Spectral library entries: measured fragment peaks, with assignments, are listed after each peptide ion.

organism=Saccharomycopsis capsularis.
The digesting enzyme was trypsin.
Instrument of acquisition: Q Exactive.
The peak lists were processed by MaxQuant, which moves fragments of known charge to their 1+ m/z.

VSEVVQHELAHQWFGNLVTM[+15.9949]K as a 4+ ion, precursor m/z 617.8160
101.071 30 immonium Q
102.055 16 immonium E
110.071 100 immonium H
120.080 66 immonium F
129.102 66 y1-18
130.065 11
130.085 25 y1-17
136.075 42
147.112 49 y1
157.133 12
159.091 27 immonium W
159.112 65 a2
169.096 11 b2-18
173.128 10
175.118 14
183.112 14
187.107 26 b2
189.086 25
197.127 22
199.071 11
200.138 10
201.122 33
211.107 11
215.138 11
217.081 87
228.133 23
229.117 12
230.149 19 y2-64
242.151 10
243.131 11
249.093 23
266.124 18
294.148 25 y2
298.139 20 b3-18
316.148 50 b3
331.196 45 y3-64
358.173 15
395.196 52 y3
430.262 11 y4-64
494.257 24 y4
579.292 10
588.285 10
688.343 11
714.409 10 y7-64
716.341 11
732.437 11
737.336 11
778.397 19 y7
791.052 12
809.396 11
830.403 11
861.470 20
925.466 15 y8
937.453 16
993.490 17
1047.550 14 y9-64
1103.540 20
1111.539 14 y9
1147.573 22
1215.679 20
1258.601 38
1762.841 23
1826.879 15 y15
1861.887 12 b16
Chance of being right: 99%

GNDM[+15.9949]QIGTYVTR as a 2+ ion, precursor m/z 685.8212
101.071 4 immonium Q
110.071 6
120.080 2
129.102 5
130.085 2
136.075 9 immonium Y
141.102 3
143.117 2
147.112 5
155.044 2 b2-17
165.068 2
167.054 2
169.096 5
172.071 5 b2
175.118 14 y1
182.044 6
186.123 7
199.071 2
201.086 2
225.042 3
228.132 2
236.056 2
239.094 4
243.095 2
251.148 3
259.138 5 y2-17
263.067 6 internal DM[+15.9949]
270.071 6 b3-17
276.100 4 internal M[+15.9949]Q
276.166 15 y2
287.097 11 b3
299.061 4
300.136 5
325.111 8
353.105 3
355.068 5
357.065 3
359.024 21
370.133 3 b4-64
375.233 8 y3
391.125 3 internal DM[+15.9949]Q
416.122 2 b4-18
417.106 5 b4-17
430.087 2
434.132 4 b4
463.153 2
481.165 6
498.186 2
527.152 2
538.291 10 y4
562.193 2 b5
594.248 3
597.257 2
611.276 2 b6-64
612.292 2
639.339 4 y5
657.786 2
678.350 7 y6-18
696.363 100 y6
809.445 40 y7
920.473 7 y8-17
937.505 14 y8
938.496 6
1054.488 3
Chance of being right: 99%

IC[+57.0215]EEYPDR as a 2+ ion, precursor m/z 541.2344
102.055 7 immonium E
110.060 4
113.071 2
121.844 3
122.096 3
129.102 6
130.086 7
131.118 15
133.043 4 immonium C(cam)
133.075 7
135.054 3
136.075 34 immonium Y
139.085 3
147.112 4
153.101 3
157.133 8
169.096 3
175.118 29 y1
183.113 3
190.548 3
195.095 3
225.122 3
227.090 3
235.142 16
242.210 3
247.029 4
265.038 35
266.029 26
268.165 8
274.123 9 b2
275.034 12
277.115 4
281.996 13
283.995 7
284.035 7
290.081 5
334.136 7
342.165 3
349.137 2
360.011 100
370.170 6 y3-17
387.195 17 y3
419.120 4 internal C[+57.0215]EE
484.688 3 y7^2
523.204 6
550.258 21 y4
679.298 14 y5
790.329 5 y6-18
808.341 23 y6
820.352 11
861.057 3
878.994 3
968.360 12 y7
Chance of being right: 99%

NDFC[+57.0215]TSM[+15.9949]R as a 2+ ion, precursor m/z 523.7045
102.055 9
110.071 44
120.081 88 immonium F
129.066 9
129.102 35
130.085 19
133.042 10 immonium C(cam)
136.062 6
136.075 45
141.065 15
143.044 9
147.112 27
157.060 9
158.092 9 y1-17
165.101 9
167.055 9
169.060 11
171.076 6
173.091 9
175.118 26 y1
183.148 10
184.071 39
185.055 15
186.086 27
187.107 11
202.081 34 a2
212.067 6 b2-18
230.076 74 b2
233.091 6
235.107 14
248.160 15
249.123 6
251.101 100
273.086 13
273.134 19
279.096 26
299.060 7
300.061 8
301.056 57
301.128 16
332.124 7
342.107 11
345.184 13 y3-64
348.969 7
360.116 7 b3-17
377.144 23 b3
409.183 13 y3
430.185 6
446.234 46 y4-64
497.244 8
510.233 36 y4
561.241 6
599.346 10
604.287 21
606.263 94 y5-64
668.285 24
670.261 40 y5
703.357 18
753.330 64 y6-64
767.349 7
817.324 14 y6
861.474 7
878.334 27
942.338 7
Chance of being right: 99%

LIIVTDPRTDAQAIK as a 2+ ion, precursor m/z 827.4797
101.071 2 immonium Q
110.952 1
129.065 2
129.102 14 y1-18
130.086 13 y1-17
136.076 3
147.112 21 y1
185.127 3 internal AI
185.164 6 internal IV-28
199.180 41 a2
200.103 2 internal AQ
213.160 4 internal IV
216.122 5
227.175 53 b2
258.107 2
260.196 9 y2
271.138 3 internal AQA
287.105 1
326.246 3
331.233 4 y3
340.258 22 b3
370.684 2
410.200 1
415.729 1
439.326 3 b4
462.751 1
470.233 6 internal TDPR
530.325 4 y5
632.931 1
657.846 2 y12^2
662.862 3
669.323 5
698.376 2
712.369 4
713.402 4
715.378 1
720.212 1
740.362 14
744.377 4
761.865 2
778.894 2
803.044 2
848.654 1
853.431 5
871.452 2
982.528 2 y9-17
999.554 100 y9
1055.497 2
1124.613 2
1169.579 3
1216.580 3
1315.688 2
1394.751 3 b13
1395.732 6
1427.740 2
1427.772 14 y13
1653.945 70 precursor
Chance of being right: 99%

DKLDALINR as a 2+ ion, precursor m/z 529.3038
110.071 6
112.088 3 immonium R-17
117.610 2
118.935 2
120.081 2
129.102 100
130.086 5
136.076 41
147.113 5
157.133 7 internal AL-28
158.092 2 y1-17
175.119 11 y1
183.113 4
183.149 5
184.108 7
185.128 4 internal AL
187.144 6
198.125 4
199.181 9 internal LI-28
209.092 23
215.139 4
226.118 41 b2-18
227.102 5 b2-17
227.175 6 internal LI
244.128 17 b2
270.182 5
272.136 9 y2-17
282.937 2
289.162 5 y2
300.155 8 internal LDA
322.178 2
339.204 12 b3-18
357.214 8 b3
368.695 2
385.214 4 y3-17
400.030 2
402.245 12 y3
447.465 3
471.791 5 y8^2
515.329 11 y4
569.337 2 y5-17
586.365 60 y5
640.328 4
651.375 2
701.391 69 y6
732.387 3
736.385 12
814.473 62 y7
873.449 3
Chance of being right: 99%